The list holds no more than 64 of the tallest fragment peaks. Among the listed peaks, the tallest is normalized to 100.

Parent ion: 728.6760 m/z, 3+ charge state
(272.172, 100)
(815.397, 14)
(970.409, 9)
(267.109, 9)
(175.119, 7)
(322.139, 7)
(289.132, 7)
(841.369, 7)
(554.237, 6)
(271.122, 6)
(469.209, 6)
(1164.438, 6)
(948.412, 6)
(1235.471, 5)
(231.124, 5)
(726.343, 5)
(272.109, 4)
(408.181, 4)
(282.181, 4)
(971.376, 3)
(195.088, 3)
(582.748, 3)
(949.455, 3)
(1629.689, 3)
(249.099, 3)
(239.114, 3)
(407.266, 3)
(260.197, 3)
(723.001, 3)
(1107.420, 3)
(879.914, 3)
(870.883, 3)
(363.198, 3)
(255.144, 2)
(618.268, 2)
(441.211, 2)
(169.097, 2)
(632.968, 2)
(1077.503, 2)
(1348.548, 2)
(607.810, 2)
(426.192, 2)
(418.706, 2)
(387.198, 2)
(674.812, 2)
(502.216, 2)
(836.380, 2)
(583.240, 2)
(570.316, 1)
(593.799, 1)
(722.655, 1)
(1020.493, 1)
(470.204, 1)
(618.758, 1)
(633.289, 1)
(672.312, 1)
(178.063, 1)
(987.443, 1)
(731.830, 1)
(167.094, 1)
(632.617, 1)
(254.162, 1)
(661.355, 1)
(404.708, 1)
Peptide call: C(+57.02)KHEPALLAGHEDSFETSR
Confidence in the match: very high
Modifications: carbamidomethylation on C1; Elemental formula: C92H142N28O32S; Precursor error: -0.2 ppm; Bonds covered: 12 of 18; Species: Myxococcus xanthus
Assigned peaks:
| m/z | ion |
|---|---|
| 175.119 | y1 |
| 271.122 | b2-H2O |
| 272.109 | b2-NH3 |
| 282.181 | int PAL |
| 289.132 | b2 |
| 363.198 | y3 |
| 408.181 | b3-H2O |
| 418.706 | b7 2+ |
| 426.192 | b3 |
| 554.237 | y9 2+ |
| 582.748 | y10 2+ |
| 607.810 | b11 2+ |
| 618.268 | y11 2+ |
| 674.812 | y12 2+ |
| 723.001 | prec-NH3 3+ |
| 726.343 | y6 |
| 815.397 | y15 2+ |
| 841.369 | y7 |
| 879.914 | y16 2+ |
| 970.409 | y8 |

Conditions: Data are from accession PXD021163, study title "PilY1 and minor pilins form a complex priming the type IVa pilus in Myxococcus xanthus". This one is from Myxococcus xanthus DK 1622. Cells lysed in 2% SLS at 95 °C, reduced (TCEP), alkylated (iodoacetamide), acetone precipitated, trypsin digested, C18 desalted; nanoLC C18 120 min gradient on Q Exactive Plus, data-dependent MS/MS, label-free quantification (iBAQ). Sample details: strain: DK1622 derivative. Protease used: trypsin.